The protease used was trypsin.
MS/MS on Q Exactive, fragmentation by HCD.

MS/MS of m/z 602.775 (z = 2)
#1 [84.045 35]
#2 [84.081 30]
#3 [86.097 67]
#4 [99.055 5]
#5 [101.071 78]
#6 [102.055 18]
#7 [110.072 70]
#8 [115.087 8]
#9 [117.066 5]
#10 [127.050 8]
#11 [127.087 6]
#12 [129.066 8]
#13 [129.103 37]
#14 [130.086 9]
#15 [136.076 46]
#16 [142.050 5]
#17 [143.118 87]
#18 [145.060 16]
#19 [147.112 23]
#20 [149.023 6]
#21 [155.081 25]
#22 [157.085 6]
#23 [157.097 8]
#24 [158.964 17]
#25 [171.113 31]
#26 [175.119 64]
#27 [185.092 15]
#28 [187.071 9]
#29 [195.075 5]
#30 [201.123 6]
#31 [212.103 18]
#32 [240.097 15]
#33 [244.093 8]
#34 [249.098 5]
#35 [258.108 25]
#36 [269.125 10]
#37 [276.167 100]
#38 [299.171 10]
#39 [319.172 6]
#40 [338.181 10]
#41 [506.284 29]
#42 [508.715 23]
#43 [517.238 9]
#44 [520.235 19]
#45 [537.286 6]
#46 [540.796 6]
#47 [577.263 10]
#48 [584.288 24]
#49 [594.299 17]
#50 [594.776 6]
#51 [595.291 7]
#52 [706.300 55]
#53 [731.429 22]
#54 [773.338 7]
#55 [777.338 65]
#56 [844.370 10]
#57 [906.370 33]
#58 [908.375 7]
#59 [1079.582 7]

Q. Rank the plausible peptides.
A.
  GLQEAGEEDTR - 99%

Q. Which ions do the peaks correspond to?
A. 175.119 is y1 | 276.167 is y2 | 520.235 is y4 | 706.300 is y6 | 777.338 is y7 | 171.113 is b2 | 299.171 is b3 | 508.715 is y9-H2O++ | 143.118 is a2 | 129.066 is int AG | 187.071 is int GE | 240.097 is int QE-H2O | 258.108 is int QE | 84.045 is imm(E-H2O) | 86.097 is imm(L/I) | 101.071 is imm(Q) | 102.055 is imm(E)

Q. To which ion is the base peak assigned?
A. m/z 276.167: y2, the last 2 residues (TR), charge 1+.